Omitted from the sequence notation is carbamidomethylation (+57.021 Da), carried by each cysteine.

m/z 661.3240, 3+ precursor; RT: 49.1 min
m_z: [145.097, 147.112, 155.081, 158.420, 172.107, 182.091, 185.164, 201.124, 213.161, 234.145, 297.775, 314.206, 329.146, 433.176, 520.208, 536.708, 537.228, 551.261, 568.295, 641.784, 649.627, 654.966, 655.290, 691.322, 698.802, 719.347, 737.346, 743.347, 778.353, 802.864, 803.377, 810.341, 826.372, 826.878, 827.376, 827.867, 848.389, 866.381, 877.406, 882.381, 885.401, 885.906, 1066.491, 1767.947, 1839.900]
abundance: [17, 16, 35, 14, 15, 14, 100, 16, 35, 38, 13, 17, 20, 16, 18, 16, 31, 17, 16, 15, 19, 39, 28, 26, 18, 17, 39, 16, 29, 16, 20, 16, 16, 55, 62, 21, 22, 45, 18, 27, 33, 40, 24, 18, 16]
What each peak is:
y(4): 537.228
y(6): 737.346
y(7): 866.381
y(9): 1066.491
y(12)(2+): 719.347
y(15)(2+): 885.401
b(2): 213.161
b(3): 314.206
y(4)-NH3: 520.208
y(7)-H2O: 848.389
y(14)-NH3(2+): 826.372
a(2): 185.164
y(15)(2+) isotope: 885.906
Proposed sequence: LVTACDKQTVESIKENM[+15.9949] (high)
PTMs: oxidation on M17
Formula: C81H140N22O31S2
Calculated mass: 1980.9496 Da
Protein match: Glutamyl aminopeptidase (BATR1942_12735, A0ABM5M0B0)
Position in protein: 341-357
Organism: Bacillus atrophaeus

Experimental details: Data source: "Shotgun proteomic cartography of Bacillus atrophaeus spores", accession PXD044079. The biological material was derived from Bacillus atrophaeus ATCC 9372. Sample details: strain: ATCC 9372; material: spores; extract: SDS-PAGE single band, trypsin digest. Proteins were subjected to digestion with trypsin. Which instrument? Q Exactive HF.